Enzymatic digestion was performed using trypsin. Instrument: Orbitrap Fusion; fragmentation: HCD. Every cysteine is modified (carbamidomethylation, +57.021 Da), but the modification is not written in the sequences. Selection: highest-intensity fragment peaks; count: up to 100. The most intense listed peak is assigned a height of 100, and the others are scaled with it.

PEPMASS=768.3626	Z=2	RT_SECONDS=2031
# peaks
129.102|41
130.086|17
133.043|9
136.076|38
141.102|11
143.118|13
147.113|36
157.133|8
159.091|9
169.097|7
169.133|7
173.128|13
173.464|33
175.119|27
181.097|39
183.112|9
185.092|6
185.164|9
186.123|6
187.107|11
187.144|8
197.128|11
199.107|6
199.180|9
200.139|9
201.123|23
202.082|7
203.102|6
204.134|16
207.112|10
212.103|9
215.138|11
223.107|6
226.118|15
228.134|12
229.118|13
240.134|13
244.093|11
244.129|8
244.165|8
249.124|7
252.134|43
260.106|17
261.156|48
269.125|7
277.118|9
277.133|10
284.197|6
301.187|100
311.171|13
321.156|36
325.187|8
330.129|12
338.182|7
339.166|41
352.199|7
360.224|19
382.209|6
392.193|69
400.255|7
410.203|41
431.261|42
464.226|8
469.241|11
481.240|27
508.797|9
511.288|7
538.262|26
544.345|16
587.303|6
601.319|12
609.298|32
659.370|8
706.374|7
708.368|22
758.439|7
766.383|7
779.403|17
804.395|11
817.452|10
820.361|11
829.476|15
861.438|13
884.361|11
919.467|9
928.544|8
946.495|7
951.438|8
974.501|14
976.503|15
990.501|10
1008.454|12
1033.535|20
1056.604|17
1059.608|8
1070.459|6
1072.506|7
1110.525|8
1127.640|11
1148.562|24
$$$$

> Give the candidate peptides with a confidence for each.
{"AGMQDSECIIAVNK": 0.99}

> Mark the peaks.
261.156 → y2
431.261 → y4
129.102 → y1-H2O
147.113 → y1
1148.562 → y10
1033.535 → y9
360.224 → y3
260.106 → b3
130.086 → y1-NH3
544.345 → y5
817.452 → y7
133.043 → Imm-C(cam)
244.129 → y2-NH3
946.495 → y8